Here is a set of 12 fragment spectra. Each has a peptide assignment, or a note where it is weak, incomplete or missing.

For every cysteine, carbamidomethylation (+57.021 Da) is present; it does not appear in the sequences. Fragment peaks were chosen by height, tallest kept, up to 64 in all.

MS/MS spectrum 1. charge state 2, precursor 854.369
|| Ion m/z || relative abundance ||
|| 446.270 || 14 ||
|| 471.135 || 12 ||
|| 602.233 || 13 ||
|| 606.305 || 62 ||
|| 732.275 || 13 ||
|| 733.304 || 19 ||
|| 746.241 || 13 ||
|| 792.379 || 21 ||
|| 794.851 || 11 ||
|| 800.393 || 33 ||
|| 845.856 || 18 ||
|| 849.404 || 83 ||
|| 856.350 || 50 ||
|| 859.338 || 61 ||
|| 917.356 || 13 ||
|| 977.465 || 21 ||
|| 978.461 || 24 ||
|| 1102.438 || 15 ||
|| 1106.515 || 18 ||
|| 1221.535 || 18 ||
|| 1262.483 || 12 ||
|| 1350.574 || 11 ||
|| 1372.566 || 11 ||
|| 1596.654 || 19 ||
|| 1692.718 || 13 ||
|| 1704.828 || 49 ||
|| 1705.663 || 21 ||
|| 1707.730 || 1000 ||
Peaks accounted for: y3 +K[hydroxyisobutyryl]GR 446.270; y4 +C 606.305; y5 +W 792.379; y6 +G 849.404; y7 +Q 977.465; y8 +E 1106.515; y9 +D 1221.535; y10 +E 1350.574; y11++ +D 733.304; b5 602.233; b7 +EQ 859.338; b9 +GW 1102.438; b10 +C 1262.483; precursor-NH3++ 845.856; precursor 1707.730; y7 13C 978.461
Proposed sequence: IEDEDEQGWCK[hydroxyisobutyryl]GR (probable, 85%)

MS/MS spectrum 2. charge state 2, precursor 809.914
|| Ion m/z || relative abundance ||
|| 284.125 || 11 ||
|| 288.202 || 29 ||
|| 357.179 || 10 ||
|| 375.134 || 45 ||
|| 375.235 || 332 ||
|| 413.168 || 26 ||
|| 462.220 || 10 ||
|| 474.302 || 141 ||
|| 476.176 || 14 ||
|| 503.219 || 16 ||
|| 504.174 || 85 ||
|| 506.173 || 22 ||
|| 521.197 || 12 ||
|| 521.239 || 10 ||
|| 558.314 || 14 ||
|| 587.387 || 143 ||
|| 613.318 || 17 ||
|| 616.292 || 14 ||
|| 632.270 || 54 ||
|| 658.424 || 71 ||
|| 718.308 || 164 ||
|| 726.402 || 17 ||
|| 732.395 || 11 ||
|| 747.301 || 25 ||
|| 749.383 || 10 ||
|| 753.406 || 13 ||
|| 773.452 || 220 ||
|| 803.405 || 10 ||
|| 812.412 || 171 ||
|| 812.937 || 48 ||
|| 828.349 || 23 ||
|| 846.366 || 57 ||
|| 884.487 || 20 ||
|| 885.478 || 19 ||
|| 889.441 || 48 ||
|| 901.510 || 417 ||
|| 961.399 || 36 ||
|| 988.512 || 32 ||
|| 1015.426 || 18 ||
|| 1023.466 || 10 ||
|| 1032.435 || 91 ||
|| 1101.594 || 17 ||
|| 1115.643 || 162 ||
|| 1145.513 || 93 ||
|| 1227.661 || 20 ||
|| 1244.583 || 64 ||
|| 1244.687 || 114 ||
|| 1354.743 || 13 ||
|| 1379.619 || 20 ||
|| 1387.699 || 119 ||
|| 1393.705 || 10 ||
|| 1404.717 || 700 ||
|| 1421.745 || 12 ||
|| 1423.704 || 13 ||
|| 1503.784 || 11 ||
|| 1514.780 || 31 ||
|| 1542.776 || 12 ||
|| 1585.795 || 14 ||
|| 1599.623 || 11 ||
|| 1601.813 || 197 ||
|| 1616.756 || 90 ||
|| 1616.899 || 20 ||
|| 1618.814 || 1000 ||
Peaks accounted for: y2 +LR 288.202; y3 +S 375.235; y4 +V 474.302; y5 +L 587.387; y6 +A 658.424; y7 +D 773.452; y8 +Q 901.510; y9 +K[hydroxyisobutyryl] 1115.643; y10 +E 1244.687; y11 +C 1404.717; y12 +V 1503.784; b3 +DVC 375.134; b4 +E 504.174; b5 +K[hydroxyisobutyryl] 718.308; b6 +Q 846.366; b7 +D 961.399; b8 +A 1032.435; b9 +L 1145.513; b10 +V 1244.583; y8-NH3 884.487; y10-NH3 1227.661; y11-NH3 1387.699; b6-H2O 828.349; precursor 1618.814; internal CEK[hydroxyisobutyryl]Q 632.270
Proposed sequence: DVCEK[hydroxyisobutyryl]QDALVSLR (probable, 90%)

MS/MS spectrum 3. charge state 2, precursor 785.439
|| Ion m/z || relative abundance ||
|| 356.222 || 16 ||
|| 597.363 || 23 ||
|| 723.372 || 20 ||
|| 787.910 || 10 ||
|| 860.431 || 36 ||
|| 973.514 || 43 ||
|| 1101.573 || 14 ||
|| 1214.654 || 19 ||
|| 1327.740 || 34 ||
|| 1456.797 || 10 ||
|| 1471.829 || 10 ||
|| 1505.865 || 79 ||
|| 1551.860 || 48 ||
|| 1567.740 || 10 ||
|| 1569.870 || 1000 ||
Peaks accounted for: y5 723.372; y6 +H 860.431; y7 +I 973.514; y8 +Q 1101.573; y9 +L 1214.654; y10 +I 1327.740; y11 +E 1456.797; b3 +LEI 356.222; b5 +LQ 597.363; precursor 1569.870
Proposed sequence: LEILQIHTK[hydroxyisobutyryl]NM[Oxidation]K (probable, 85%)

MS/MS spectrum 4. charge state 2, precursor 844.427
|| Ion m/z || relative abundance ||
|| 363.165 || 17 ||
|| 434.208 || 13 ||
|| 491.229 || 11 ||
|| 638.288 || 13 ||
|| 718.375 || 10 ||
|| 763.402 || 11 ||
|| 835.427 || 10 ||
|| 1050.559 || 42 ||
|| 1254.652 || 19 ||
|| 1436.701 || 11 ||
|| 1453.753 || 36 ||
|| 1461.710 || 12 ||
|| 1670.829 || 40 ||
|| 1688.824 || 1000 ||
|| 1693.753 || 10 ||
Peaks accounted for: y8 1050.559; y10 +GF 1254.652; y12 +QA 1453.753; b3 +YAQ 363.165; b4 +A 434.208; b5 +G 491.229; b6 +F 638.288; y12-NH3 1436.701; y12-H2O++ 718.375; precursor-H2O++ 835.427
Proposed sequence: YAQAGFEGFK[hydroxyisobutyryl]TLNR (outside chance, 35%)

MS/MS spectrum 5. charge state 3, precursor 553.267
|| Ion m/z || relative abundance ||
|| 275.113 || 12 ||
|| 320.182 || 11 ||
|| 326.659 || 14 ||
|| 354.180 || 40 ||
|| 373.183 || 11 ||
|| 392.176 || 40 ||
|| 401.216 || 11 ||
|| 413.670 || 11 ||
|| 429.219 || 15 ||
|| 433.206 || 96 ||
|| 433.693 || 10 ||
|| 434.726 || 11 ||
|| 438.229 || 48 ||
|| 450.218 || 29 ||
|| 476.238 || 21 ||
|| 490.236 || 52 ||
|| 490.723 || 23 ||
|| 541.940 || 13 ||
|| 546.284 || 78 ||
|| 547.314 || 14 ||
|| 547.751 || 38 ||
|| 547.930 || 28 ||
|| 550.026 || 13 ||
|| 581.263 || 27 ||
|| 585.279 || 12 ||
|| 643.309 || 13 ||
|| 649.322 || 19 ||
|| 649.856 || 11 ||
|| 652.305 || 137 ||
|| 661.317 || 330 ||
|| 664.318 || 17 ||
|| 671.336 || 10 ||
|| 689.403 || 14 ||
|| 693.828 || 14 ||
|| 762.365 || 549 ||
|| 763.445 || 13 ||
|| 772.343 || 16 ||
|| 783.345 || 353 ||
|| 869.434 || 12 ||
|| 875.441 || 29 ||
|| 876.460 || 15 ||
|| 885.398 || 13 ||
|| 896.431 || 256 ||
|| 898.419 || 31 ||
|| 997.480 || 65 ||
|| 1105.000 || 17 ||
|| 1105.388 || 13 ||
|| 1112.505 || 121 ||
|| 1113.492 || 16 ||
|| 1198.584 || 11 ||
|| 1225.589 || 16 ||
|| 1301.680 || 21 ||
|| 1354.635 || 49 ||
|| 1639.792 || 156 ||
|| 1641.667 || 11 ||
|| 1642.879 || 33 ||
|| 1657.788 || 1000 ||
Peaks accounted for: y3 +EER 433.206; y4 +L 546.284; y5 +D 661.317; y6 +T 762.365; y7 +I 875.441; y7++ 438.229; b4 581.263; b5 +A 652.305; b5++ 326.659; b6 +M 783.345; b6++ 392.176; b7 +I 896.431; b8 +T 997.480; b9 +D 1112.505; b10 +L 1225.589; b11 +E 1354.635; y5-H2O 643.309; y7-H2O++ 429.219; b8-H2O++ 490.236; b8-NH3++ 490.723; b9-H2O++ 547.751; precursor 1657.788
Proposed sequence: NK[Lactyl]HEAMITDLEER (favoured, 75%)

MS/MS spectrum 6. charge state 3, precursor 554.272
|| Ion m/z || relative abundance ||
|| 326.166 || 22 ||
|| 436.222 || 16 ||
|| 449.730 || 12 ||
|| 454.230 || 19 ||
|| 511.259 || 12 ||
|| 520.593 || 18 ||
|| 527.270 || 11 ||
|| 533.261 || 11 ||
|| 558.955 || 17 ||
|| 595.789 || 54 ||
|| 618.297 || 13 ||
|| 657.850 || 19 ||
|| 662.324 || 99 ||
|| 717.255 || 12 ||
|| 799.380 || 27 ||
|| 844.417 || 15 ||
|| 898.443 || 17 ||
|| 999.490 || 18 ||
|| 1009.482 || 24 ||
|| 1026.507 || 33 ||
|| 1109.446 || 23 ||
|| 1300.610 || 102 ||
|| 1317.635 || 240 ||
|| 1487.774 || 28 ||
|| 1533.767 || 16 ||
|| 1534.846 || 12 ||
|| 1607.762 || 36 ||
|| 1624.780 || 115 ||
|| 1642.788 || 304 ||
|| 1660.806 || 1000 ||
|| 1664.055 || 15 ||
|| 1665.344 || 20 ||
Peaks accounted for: y6 662.324; y7 +H 799.380; y8 +V 898.443; y8++ 449.730; y9 +Q 1026.507; y11 +QY 1317.635; y12+++ +K[hydroxyisobutyryl] 511.259; b7 999.490; y9-NH3 1009.482; y11-NH3 1300.610; b2-H2O 326.166; b3-H2O 454.230; b6-H2O 844.417; precursor 1660.806
Proposed sequence: EK[hydroxyisobutyryl]QYQVHPAFGDR (uncertain, 40%)

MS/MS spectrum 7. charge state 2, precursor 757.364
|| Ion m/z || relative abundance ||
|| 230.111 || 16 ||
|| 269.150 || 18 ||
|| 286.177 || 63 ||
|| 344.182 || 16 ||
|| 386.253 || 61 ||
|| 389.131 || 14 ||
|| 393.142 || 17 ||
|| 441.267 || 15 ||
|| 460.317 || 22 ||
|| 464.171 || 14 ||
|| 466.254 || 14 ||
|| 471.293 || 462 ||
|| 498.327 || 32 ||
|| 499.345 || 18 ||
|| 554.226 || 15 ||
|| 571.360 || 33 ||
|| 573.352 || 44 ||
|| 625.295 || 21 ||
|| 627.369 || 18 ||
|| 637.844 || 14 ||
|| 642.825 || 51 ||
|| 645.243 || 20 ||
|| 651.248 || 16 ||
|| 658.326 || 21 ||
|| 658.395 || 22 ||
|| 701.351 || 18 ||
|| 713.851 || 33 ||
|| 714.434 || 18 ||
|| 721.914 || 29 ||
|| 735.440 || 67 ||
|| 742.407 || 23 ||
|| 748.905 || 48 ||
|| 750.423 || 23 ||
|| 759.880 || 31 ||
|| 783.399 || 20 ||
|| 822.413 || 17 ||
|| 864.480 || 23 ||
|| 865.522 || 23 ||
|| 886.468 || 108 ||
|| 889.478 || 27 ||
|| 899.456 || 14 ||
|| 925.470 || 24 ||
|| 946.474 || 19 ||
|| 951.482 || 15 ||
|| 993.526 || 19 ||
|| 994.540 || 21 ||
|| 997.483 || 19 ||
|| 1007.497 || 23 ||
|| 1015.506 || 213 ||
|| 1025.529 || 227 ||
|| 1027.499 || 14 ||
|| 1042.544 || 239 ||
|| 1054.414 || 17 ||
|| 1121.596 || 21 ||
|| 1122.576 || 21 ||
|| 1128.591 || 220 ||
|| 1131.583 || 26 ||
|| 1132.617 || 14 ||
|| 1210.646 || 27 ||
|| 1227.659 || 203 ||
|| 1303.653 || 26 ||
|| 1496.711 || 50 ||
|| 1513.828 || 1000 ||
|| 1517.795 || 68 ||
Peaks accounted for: y3 +KVK[hydroxyisobutyryl] 460.317; y5 +FQ 735.440; y6 +E 864.480; y7 +E 993.526; y8 +Q 1121.596; y9++ +Y 642.825; b3 +NDY 393.142; b8 1054.414
Proposed sequence: NDYQEEFQKVK[hydroxyisobutyryl] (outside chance, 20%); or NDYQEEFQK[hydroxyisobutyryl]VK (outside chance, 20%)
The doubt is over which residue is modified.

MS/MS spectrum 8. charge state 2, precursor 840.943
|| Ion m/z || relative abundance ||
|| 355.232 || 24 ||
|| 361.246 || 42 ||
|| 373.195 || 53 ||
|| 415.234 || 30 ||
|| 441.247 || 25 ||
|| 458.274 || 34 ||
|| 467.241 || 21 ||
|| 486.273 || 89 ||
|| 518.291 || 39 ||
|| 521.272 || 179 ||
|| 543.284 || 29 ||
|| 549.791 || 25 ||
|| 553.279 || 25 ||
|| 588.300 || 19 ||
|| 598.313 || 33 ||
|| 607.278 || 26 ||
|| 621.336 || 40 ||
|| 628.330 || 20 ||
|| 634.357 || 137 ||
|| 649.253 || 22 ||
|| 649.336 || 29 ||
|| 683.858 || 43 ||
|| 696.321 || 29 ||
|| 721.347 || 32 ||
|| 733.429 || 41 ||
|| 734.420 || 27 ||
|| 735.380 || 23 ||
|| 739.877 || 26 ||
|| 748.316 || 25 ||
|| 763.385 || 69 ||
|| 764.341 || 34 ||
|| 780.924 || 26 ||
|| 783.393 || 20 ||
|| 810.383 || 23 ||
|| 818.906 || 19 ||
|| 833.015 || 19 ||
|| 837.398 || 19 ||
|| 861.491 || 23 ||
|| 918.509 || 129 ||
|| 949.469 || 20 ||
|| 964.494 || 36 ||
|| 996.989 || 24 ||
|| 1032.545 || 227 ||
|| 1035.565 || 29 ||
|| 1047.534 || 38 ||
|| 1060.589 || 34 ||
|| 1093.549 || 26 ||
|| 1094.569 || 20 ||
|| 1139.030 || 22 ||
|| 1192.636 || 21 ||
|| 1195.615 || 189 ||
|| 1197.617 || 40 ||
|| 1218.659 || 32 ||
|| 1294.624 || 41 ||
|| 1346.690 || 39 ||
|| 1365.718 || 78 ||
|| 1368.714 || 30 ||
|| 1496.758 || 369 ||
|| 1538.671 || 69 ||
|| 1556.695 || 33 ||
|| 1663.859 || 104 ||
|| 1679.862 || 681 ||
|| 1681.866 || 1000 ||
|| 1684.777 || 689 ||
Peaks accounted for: y2 +K[hydroxyisobutyryl]K 361.246; y3 +C 521.272; y4 +L 634.357; y5 +V 733.429; y6 +Q 861.491; y7 +G 918.509; y8 +N 1032.545; y9 +Y 1195.615; y9++ 598.313; y11 +GL 1365.718; y12 +M 1496.758; b4 373.195; b5 +L 486.273; b6 +Y 649.336; b7 +N 763.385; b10 +GQV 1047.534
Proposed sequence: ALMGLYNGQVLCK[hydroxyisobutyryl]K (favoured, 80%); or ALMGLYNGQVLCKK[hydroxyisobutyryl] (outside chance, 10%)
The doubt is over which residue is modified.

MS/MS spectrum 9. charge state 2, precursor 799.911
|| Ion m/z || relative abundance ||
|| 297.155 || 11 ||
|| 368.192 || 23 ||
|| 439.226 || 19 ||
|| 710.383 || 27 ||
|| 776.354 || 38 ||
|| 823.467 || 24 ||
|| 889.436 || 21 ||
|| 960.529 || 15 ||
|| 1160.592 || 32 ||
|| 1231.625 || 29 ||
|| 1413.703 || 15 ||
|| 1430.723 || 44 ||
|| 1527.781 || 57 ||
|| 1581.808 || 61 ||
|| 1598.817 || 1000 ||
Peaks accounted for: y6 776.354; y7 +I 889.436; y9 +GK[hydroxyisobutyryl] 1160.592; y10 +A 1231.625; y12 +QA 1430.723; y13 +P 1527.781; b3 +APQ 297.155; b4 +A 368.192; b5 +A 439.226; b7 +GK[hydroxyisobutyryl] 710.383; b8 +I 823.467; b9 +H 960.529; y12-NH3 1413.703; precursor 1598.817
Proposed sequence: APQAAGK[hydroxyisobutyryl]IHTDFEK (probable, 85%)

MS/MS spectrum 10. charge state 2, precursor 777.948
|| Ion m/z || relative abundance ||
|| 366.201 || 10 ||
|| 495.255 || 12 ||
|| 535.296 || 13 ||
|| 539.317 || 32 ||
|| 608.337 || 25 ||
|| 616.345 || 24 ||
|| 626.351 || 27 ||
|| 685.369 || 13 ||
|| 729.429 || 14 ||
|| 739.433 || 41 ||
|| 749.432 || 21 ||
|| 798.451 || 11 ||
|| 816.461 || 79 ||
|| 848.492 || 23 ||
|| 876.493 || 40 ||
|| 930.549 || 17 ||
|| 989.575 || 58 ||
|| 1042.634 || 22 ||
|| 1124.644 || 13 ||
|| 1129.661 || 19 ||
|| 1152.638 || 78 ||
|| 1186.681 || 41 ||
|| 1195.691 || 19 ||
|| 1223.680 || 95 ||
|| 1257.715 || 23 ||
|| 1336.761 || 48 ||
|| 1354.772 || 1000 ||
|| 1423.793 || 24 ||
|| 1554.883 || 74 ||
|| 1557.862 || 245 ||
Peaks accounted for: y3 +YAL 366.201; y5 +HI 616.345; y6 +L 729.429; y7 +S 816.461; y9 +LI 1042.634; y10 +S 1129.661; y11 +G 1186.681; y12 +A 1257.715; y13 +P 1354.772; b7 626.351; b8 +I 739.433; b14 1423.793; y7-H2O 798.451; y13-H2O 1336.761; b6-H2O 495.255; b7-H2O 608.337; precursor 1554.883; internal PAGSLI 539.317
Proposed sequence: SLPAGSLISLHIYAL (secure, 99%)

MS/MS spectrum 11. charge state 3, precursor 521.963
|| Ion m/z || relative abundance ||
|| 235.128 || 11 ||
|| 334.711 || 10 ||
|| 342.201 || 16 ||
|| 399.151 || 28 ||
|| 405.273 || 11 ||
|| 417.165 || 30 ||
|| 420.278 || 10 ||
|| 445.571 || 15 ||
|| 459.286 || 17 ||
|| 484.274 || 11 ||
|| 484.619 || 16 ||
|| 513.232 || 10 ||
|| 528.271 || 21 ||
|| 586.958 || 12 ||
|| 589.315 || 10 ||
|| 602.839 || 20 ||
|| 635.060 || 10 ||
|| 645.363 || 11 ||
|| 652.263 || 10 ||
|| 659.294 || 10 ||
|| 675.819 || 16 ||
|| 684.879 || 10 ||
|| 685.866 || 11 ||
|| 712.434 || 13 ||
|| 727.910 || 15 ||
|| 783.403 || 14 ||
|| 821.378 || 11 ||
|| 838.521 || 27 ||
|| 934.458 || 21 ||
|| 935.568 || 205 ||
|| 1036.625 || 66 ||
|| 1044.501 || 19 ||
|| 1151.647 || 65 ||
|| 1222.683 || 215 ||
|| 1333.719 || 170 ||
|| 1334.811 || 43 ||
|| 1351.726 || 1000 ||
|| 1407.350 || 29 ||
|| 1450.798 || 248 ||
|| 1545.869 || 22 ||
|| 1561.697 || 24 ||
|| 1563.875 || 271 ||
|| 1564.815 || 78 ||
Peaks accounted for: y5++ 334.711; y7 +GI 838.521; y8 +P 935.568; y9 +T 1036.625; y10 +D 1151.647; y11 +A 1222.683; y12 +E 1351.726; y13 +V 1450.798; y13+++ 484.274; b3 +IVE 342.201; b5 +AD 528.271; b8 +TPG 783.403; y11-H2O++ 602.839; y12-H2O 1333.719; precursor 1563.875; internal EADT 417.165
Proposed sequence: IVEADTPGIHIGK[hydroxyisobutyryl]K (probable, 90%)

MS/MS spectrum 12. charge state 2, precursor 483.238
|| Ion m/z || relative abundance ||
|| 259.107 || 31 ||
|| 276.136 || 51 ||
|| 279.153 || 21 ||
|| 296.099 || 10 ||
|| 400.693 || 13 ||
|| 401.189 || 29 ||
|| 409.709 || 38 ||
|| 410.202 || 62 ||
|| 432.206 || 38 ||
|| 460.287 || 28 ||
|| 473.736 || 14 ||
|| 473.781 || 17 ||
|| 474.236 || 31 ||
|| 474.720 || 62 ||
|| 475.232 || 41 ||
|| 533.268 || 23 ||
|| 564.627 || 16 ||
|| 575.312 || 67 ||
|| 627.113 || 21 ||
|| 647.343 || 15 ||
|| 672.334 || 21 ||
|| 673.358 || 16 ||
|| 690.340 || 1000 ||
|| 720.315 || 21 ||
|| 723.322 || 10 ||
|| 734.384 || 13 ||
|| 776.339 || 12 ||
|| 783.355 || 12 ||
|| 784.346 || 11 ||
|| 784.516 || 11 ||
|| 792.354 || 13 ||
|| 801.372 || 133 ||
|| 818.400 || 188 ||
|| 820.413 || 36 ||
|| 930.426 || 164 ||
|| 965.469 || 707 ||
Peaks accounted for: y3 +K[hydroxyisobutyryl]AR 460.287; y4 +D 575.312; y5 +D 690.340; y6 +Q 818.400; y6++ 409.709; b2 +FQ 276.136; b5 +DDK[hydroxyisobutyryl] 720.315; y4-H2O++ 279.153; y5-H2O 672.334; y6-NH3 801.372; y6-H2O++ 400.693; y6-NH3++ 401.189; b2-NH3 259.107; precursor-H2O++ 474.236; precursor-NH3++ 474.720; precursor 965.469
Proposed sequence: FQDDK[hydroxyisobutyryl]AR (probable, 90%)

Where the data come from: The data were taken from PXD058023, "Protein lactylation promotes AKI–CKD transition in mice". Derived from Mus musculus. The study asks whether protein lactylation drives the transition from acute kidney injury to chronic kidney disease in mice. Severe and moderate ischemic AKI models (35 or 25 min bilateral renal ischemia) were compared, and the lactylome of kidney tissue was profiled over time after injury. Enzyme: trypsin. MS/MS acquired on timsTOF Pro. Multiply charged fragments may be listed at their singly charged m/z, since the data were charge-deconvoluted.